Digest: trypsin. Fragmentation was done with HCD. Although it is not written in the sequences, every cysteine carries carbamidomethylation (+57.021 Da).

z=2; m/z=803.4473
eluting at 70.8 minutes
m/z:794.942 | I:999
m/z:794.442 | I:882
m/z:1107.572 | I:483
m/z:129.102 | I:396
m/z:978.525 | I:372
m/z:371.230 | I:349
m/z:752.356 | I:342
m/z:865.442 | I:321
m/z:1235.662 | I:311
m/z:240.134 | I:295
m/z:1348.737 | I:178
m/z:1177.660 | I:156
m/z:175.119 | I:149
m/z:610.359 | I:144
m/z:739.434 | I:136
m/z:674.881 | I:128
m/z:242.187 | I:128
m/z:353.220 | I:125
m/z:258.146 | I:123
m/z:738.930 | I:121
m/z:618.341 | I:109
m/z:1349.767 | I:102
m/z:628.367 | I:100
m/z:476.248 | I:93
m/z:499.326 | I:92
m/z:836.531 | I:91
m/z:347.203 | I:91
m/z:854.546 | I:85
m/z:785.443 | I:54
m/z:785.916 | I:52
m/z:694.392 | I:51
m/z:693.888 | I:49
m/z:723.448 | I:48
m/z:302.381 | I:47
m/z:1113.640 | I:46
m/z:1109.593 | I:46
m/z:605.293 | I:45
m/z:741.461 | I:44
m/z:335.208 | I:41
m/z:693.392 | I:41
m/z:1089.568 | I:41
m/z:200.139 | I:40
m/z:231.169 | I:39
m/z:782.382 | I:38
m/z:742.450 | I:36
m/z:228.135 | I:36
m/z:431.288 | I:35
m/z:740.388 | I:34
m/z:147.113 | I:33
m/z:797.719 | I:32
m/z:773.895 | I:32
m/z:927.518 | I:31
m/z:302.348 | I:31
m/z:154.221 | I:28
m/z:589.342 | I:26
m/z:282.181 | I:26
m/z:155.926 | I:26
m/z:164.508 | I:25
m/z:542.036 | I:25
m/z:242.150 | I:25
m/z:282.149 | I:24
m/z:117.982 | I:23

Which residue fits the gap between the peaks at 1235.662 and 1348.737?
The residue matching the gap of 113.075 is leucine or isoleucine (L/I), residue mass 113.084.

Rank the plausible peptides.
EKLKELIFEETAR (99%)

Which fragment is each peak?
p-NH3++ 794.942, p-H2O++ 794.442, y9+ 1107.572, y8+ 978.525, b3+ 371.230, y6+ 752.356, y7+ 865.442, y10+ 1235.662, b2-H2O+ 240.134, y11+ 1348.737, y1+ 175.119, b5-H2O+ 610.359, y12++ iso1 739.434, y11++ 674.881, internal KL 242.187, b3-H2O+ 353.220, b2+ 258.146, y12++ 738.930, y10++ 618.341, b5+ 628.367, y4+ 476.248, b4+ 499.326, b7-H2O+ 836.531, y3+ 347.203, b7+ 854.546, b6-H2O+ 723.448, b9-NH3+ 1113.640, y5+ 605.293, b6+ 741.461, y9-H2O+ 1089.568

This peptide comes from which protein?
Mitogen-activated protein kinase 1 (MAPK1, P28482), residues 341 to 353.

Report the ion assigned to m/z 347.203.
Identity of m/z 347.203: y3+ - the last 3 residues (TAR), charge 1+.

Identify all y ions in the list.
y1, y3, y4, y5, y6, y7, y8, y9, y10, y11 and y12.